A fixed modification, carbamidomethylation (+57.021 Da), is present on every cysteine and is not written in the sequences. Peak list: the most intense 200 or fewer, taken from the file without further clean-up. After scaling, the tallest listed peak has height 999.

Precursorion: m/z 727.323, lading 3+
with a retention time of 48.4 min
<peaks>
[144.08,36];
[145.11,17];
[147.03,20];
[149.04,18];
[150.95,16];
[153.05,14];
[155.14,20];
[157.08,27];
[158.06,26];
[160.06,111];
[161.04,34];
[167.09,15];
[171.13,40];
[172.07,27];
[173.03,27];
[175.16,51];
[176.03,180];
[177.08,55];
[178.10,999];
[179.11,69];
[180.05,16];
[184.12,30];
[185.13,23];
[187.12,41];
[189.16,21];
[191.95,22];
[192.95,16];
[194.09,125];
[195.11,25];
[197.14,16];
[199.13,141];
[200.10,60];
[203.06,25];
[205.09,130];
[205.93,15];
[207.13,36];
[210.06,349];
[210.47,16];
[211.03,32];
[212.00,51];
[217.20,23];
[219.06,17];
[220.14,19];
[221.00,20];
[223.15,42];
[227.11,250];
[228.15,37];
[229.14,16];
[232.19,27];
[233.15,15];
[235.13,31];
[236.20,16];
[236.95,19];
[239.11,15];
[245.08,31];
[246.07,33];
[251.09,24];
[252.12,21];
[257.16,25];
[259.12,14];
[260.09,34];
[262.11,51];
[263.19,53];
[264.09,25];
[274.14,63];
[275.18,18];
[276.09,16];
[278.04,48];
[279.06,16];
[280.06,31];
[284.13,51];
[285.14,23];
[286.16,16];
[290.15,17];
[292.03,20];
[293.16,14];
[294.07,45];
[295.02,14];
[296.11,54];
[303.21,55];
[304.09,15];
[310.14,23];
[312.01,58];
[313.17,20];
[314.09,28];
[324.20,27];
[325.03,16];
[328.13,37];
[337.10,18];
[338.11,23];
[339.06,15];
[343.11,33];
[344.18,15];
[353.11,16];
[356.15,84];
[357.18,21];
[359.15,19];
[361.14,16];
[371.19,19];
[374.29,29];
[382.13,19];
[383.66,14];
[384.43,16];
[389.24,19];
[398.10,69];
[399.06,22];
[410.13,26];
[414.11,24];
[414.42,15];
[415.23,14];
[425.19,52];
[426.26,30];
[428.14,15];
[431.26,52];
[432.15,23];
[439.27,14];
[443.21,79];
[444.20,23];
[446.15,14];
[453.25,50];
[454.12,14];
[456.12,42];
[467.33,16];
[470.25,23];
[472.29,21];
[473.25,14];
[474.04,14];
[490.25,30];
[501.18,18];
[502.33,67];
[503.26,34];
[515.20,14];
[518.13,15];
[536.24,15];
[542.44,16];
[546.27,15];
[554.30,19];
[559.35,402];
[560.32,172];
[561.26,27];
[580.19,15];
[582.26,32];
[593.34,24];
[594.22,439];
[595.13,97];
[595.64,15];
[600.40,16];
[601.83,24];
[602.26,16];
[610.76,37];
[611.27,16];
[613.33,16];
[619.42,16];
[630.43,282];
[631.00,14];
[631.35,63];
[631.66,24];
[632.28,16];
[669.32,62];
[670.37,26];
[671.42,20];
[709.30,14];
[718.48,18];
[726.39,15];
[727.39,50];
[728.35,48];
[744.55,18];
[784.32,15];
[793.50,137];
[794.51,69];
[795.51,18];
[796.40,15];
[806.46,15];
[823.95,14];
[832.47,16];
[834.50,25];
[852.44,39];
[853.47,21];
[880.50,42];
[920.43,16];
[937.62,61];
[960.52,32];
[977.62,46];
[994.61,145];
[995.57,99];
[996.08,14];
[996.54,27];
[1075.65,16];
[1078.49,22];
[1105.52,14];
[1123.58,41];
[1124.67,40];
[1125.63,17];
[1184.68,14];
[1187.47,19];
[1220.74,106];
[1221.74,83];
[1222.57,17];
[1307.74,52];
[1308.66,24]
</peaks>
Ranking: {"GSFPEPEESPEGGSYAGAQAGR": "almost certain"}
Theoretical neutral mass: 2178.9454 Da
Measured neutral mass: 2178.947 Da
Residues whose order the peaks leave open: G1-E8
Explained peaks: 175.16 is y1, 232.19 is y2, 303.21 is y3, 431.26 is y4, 502.33 is y5, 559.35 is y6, 560.32 is y6 isotope, 594.22 is b11 2+, 630.43 is y7, 793.50 is y8, 794.51 is y8 isotope, 880.50 is y9, 937.62 is y10, 960.52 is b9, 994.61 is y11, 995.57 is y11 isotope, 1123.58 is y12, 1220.74 is y13, 1221.74 is y13 isotope, 1307.74 is y14, 1308.66 is y14 isotope

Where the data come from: Protease for the digest: trypsin. Fragmentation mode: HCD. MS2 resolution: low (0.5 m/z tolerance).